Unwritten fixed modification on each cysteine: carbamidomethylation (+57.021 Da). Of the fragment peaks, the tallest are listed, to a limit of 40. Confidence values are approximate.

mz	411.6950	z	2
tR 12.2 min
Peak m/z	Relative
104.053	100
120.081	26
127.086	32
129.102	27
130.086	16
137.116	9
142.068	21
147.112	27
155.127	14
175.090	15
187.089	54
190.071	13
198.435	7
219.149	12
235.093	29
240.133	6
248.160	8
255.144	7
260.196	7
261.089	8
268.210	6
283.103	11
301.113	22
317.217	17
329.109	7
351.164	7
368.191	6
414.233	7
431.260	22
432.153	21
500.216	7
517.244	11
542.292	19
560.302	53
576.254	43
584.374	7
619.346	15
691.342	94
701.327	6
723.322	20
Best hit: MMENGIK - 0.99
Modified residues: none | Intensity explained: 57% | Backbone bonds with an ion: 6 of 6 | Protein: Flap endonuclease 1 (FEN1, P39748) | Location: 74-80 | Protein's organism: Homo sapiens | Residues the ladder does not order: none
Labelled peaks: y1 = 147.112 | y2 = 260.196 | y3 = 317.217 | y4 = 431.260 | y5 = 560.302 | y6 = 691.342 | y1-H2O = 129.102 | y1-NH3 = 130.086 | y4-NH3 = 414.233 | y5-H2O = 542.292 | a2 = 235.093 | ME internal = 261.089 | ENG-H2O internal = 283.103 | ENG internal = 301.113 | MENG internal = 432.153 | M immonium = 104.053

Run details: The biological material was derived from Homo sapiens. Conditions of this sample: strain: HEK293; material: cells; extract: total proteome; method: SILAC labelling; fraction: 01. The digesting enzyme was trypsin. MS/MS fragmentation: HCD.